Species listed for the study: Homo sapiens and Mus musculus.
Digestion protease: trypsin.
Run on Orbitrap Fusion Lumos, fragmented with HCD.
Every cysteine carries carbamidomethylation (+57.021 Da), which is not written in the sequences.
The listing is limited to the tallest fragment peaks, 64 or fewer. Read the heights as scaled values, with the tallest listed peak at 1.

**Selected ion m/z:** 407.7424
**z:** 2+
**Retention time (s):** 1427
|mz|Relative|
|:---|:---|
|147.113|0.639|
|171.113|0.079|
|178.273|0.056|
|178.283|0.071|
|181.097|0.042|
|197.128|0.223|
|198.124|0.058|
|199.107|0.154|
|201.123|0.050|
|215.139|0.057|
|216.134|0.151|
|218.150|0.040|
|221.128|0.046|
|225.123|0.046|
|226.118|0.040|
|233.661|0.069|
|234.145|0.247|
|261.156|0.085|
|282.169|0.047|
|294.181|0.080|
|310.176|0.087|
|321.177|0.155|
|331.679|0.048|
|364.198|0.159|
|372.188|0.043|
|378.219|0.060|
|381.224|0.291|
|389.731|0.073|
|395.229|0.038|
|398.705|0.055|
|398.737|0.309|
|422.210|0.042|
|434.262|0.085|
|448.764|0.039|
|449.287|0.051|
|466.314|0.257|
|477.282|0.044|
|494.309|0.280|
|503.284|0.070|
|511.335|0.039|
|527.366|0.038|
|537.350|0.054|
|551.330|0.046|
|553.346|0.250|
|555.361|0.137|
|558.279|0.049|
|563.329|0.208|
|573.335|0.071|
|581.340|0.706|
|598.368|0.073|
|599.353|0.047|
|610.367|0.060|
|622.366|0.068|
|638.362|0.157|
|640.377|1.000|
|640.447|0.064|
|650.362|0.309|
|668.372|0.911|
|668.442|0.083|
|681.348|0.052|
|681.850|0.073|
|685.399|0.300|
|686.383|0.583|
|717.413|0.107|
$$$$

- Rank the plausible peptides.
  [Gln->pyro-Glu]-QIRISSK (almost certain, 99%)

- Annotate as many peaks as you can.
  147.113 y1; 197.128 a2; 201.123 internal IS; 216.134 y2-H2O; 225.123 b2; 234.145 y2; 282.169 b5-H2O^2; 321.177 y3; 364.198 b3-NH3; 381.224 b3; 398.737 precursor-H2O^2; 434.262 y4; 466.314 a4; 477.282 b4-NH3; 494.309 b4; 553.346 a5; 563.329 b5-H2O; 573.335 y5-NH3; 581.340 b5; 640.377 a6; 650.362 b6-H2O; 668.372 b6

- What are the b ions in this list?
  b2, b3, b4, b5 and b6.

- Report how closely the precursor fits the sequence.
  Calculated m/z 407.7427 implies an error of -0.7 ppm.